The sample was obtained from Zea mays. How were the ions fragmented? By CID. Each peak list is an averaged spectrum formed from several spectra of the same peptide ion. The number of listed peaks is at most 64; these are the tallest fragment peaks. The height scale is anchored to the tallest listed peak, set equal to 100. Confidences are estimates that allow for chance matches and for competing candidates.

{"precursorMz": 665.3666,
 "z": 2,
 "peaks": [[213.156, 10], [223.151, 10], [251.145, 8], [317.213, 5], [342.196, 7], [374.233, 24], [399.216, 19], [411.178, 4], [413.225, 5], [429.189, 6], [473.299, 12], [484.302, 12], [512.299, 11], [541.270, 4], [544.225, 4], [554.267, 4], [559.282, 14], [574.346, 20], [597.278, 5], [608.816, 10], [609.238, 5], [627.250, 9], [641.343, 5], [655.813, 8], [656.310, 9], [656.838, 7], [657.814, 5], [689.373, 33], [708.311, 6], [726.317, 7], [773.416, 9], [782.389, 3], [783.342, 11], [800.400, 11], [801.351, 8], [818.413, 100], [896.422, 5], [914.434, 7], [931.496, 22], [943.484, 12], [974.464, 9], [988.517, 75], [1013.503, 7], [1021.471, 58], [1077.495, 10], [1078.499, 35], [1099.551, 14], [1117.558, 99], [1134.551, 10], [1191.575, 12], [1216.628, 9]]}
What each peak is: 317.213 is y3 +IGK, 374.233 is y4 +G, 473.299 is y5 +V, 574.346 is y6 +T, 689.373 is y7 +D, 818.413 is y8 +E, 931.496 is y9 +I, 988.517 is y10 +G, 1117.558 is y11 +E, 559.282 is y11 2+, 1216.628 is y12 +V, 608.816 is y12 2+, 213.156 is b2 +LV, 342.196 is b3 +E, 399.216 is b4 +G, 512.299 is b5 +I, 641.343 is b6 +E, 1013.503 is b10, 800.400 is y8-H2O, 1099.551 is y11-H2O, 484.302 is a5, 656.838 is parent-NH3 2+, 429.189 is internal-EGIE
Proposed peptides: {"LVEGIEDTVGIGK": "firm"}
Share of listed intensity explained: 65%
Cleavages seen: 10 of 12
Order not fixed by the main ion series: I11-K13